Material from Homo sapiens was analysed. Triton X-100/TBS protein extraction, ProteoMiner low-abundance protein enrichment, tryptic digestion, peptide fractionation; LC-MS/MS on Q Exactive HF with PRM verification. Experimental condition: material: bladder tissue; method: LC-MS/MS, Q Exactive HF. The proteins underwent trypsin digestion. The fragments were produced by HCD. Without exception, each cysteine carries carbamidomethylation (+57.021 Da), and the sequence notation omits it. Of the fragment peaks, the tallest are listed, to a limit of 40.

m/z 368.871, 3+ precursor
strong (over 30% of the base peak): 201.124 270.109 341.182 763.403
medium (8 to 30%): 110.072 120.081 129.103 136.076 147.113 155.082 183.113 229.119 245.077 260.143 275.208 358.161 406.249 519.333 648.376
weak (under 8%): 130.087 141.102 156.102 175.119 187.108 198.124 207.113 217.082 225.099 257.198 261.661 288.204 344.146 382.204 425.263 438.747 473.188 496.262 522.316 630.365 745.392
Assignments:
m/z 147.113: y1 +K
m/z 275.208: y2 +K
m/z 406.249: y3 +M
m/z 519.333: y4 +L
m/z 648.376: y5 +E
m/z 763.403: y6 +D
m/z 382.204: y6^2
m/z 438.747: y7^2 +L
m/z 496.262: y8^2 +D
m/z 229.119: b2 +ID
m/z 129.103: y1-H2O
m/z 130.087: y1-NH3
m/z 257.198: y2-H2O
m/z 630.365: y5-H2O
m/z 745.392: y6-H2O
m/z 201.124: a2
m/z 344.146: DLD internal
m/z 358.161: LDE internal
m/z 473.188: DLDE internal
Plausible peptides:
1. IDLDELMKK 0.99
Calculated mass: 1103.5896 Da
Share of listed intensity explained: 51%
Source protein: Cotranscriptional regulator ARB2A (ARB2A, Q8WUF8)
Location: 41-49
Species: Homo sapiens
Measured neutral mass: 1103.591 Da
Order not shown by the fragments: none